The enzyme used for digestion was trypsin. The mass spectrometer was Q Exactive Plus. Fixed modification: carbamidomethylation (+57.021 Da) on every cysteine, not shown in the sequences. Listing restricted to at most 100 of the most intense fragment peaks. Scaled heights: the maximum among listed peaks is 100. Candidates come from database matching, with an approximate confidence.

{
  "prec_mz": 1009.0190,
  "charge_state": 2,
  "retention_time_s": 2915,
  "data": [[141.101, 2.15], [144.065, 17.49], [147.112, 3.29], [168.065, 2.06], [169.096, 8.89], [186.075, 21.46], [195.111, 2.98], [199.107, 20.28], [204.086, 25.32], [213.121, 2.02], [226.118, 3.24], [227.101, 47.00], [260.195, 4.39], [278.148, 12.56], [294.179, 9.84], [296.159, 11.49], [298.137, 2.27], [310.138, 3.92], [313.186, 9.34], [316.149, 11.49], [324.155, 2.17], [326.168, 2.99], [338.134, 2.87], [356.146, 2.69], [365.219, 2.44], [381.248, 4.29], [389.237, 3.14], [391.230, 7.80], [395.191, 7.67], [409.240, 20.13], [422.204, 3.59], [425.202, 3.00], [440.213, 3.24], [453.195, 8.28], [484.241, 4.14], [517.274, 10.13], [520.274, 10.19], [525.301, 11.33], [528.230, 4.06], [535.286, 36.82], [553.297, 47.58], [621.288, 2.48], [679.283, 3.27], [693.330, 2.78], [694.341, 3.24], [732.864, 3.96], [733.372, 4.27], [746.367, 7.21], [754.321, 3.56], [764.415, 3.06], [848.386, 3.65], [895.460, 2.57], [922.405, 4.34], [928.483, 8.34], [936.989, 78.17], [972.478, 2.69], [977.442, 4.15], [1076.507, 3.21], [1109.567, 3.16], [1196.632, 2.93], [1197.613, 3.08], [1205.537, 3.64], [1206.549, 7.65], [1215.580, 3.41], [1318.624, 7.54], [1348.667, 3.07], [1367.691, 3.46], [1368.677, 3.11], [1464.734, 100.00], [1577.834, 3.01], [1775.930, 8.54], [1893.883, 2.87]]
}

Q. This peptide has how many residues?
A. 19 residues long.

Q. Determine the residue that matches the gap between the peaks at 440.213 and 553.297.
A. gap=113.084; residue=leucine or isoleucine (L/I); residue mass=113.084

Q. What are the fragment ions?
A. y1 (147.112), int(PP) (195.111), int(PT) (199.107), y2 (260.195), int(PPT-H2O) (278.148), int(PPT) (296.159), y3 (389.237), b5-H2O (422.204), b5 (440.213), a6 (525.301), b6-H2O (535.286), b6 (553.297), y13(2+) (732.864), y13(2+) iso1 (733.372), y6 (764.415), y7 (895.460), y17-NH3(2+) (928.483), y17(2+) (936.989), y10 (1196.632), y12 (1367.691), y13 (1464.734), y14 (1577.834), y16 (1775.930)

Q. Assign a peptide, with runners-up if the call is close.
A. GSPPTIPGNSTLMFEVELK (very strong, 99%)

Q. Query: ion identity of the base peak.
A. The peak at m/z 1464.734 belongs to y13, i.e. the last 13 residues (PGNSTLMFEVELK), charge 1+.

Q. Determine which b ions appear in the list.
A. b5 and b6.

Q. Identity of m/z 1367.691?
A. m/z 1367.691 is assigned as y12, that is, the last 12 residues (GNSTLMFEVELK), charge 1+.

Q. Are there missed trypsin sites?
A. None were missed.